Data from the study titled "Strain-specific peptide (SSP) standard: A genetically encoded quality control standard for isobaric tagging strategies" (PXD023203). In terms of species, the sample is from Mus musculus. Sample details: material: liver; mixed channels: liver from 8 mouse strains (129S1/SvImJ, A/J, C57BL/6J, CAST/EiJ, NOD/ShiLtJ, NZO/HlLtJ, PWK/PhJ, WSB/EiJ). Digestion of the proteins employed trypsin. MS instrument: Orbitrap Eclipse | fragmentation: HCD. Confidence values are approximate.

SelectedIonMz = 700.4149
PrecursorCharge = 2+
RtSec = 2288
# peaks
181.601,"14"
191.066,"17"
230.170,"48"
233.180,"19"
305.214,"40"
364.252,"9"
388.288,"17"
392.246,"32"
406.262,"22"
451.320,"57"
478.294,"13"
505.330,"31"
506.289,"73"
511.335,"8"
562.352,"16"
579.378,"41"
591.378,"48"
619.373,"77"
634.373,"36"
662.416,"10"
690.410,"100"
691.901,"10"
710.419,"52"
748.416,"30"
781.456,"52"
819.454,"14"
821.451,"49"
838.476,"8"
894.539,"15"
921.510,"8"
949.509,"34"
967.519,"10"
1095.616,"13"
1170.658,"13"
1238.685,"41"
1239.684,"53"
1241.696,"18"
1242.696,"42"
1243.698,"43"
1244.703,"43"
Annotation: 451.320 = y1 +K(tmtpro), 579.378 = y2 +Q, 710.419 = y3 +M, 781.456 = y4 +A, 894.539 = y5 +I, 392.246 = b1 +(tmtpro)-S, 506.289 = b2 +N, 619.373 = b3 +I, 690.410 = b4 +A, 821.451 = b5 +M, 949.509 = b6 +Q, 562.352 = y2-NH3, 364.252 = a1, 478.294 = a2, 591.378 = a3, 662.416 = a4, 921.510 = a6, 691.901 = precursor-NH3++, 305.214 = intact tag
Assignment: (tmtpro)-SNIAMQK(tmtpro)
Match probability: 0.99
Lower-ranked matches: n/a
Modifications: a TMTpro tag on the N-terminus and a TMTpro tag on K7; Molecular formula: C48[13C]14H108N12[15N]4O17S; Backbone bonds with an ion: 6 of 6; From protein: Glycine N-acyltransferase (Glyat, Q91XE0); Protein positions: 268-274; Neutral mass: 1398.815 Da; Stretches of unproven order: none